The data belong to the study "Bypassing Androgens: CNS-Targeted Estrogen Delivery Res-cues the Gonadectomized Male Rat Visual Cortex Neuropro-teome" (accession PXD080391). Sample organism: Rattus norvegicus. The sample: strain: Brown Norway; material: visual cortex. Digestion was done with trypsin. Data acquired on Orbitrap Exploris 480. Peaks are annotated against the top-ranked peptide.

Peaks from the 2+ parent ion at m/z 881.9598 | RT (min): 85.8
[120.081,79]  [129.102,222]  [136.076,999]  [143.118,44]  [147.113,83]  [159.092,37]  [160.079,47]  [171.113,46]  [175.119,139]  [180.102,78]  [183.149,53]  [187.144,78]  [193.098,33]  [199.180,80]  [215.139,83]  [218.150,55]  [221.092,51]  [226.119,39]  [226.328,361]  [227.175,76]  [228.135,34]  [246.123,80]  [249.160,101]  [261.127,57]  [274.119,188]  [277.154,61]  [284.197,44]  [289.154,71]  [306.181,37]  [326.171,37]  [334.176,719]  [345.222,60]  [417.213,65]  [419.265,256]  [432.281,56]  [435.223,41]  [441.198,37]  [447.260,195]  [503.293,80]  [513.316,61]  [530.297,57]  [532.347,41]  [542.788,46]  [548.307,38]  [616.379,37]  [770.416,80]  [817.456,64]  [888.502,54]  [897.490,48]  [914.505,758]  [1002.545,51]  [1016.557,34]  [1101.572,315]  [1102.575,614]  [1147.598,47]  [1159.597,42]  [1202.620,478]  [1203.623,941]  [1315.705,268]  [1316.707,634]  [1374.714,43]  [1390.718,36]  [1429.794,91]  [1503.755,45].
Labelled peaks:
129.102 → y1-H2O
147.113 → y1
159.092 → imm. W
218.150 → y2
246.123 → a2
274.119 → b2
432.281 → y4
888.502 → y8
1016.557 → y9
1147.598 → y10
1390.718 → y12
Rank 1: SWVDKMQEDLVTLAK, probability 90%
Molecular formula: C78H127N19O25S
Error: +4.5 ppm
Bond coverage: 8 of 14
Residues whose order the peaks leave open: S1-W2, D4-K5, E8-V11, T12-L13